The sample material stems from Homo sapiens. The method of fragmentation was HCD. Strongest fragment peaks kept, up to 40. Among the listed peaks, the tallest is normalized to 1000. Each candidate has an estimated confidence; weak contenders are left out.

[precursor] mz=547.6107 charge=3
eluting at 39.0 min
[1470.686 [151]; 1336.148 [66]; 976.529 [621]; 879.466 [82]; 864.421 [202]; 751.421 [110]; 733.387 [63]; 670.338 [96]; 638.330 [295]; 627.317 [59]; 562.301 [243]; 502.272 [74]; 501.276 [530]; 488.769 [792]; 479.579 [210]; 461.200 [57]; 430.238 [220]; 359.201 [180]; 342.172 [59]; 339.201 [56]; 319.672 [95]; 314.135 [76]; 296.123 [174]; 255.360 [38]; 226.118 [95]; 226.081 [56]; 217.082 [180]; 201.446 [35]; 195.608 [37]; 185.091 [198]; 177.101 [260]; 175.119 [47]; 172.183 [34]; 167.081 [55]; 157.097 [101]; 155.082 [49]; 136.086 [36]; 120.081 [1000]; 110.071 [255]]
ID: GFPSEFPGALHAAPSR - near certain
Modifications: none; Theoretical neutral mass: 1639.8107 Da; Precursor error: -0.3 ppm; Explained intensity: 88%; Bonds covered: 11 of 15; Observed mass: 1639.810 Da; Residues whose order the peaks leave open: G1-F2, S4-E5, G8-A9, P14-S15
Explained peaks: 175.119 is y1+; 359.201 is y3+; 430.238 is y4+; 501.276 is y5+; 638.330 is y6+; 319.672 is y6++; 751.421 is y7+; 879.466 is y9+; 976.529 is y10+; 488.769 is y10++; 562.301 is y11++; 670.338 is y13++; 479.579 is y14+++; 342.172 is y3-NH3+; 177.101 is a2+; 155.082 is internal-PG; 157.097 is internal-PS-CO; 167.081 is internal-PS-H2O; 185.091 is internal-PS; 217.082 is internal-SE; 226.118 is internal-PGA; 296.123 is internal-PSE-H2O; 314.135 is internal-PSE; 339.201 is internal-PGAL; 461.200 is internal-FPSE; 110.071 is imm(H); 120.081 is imm(F)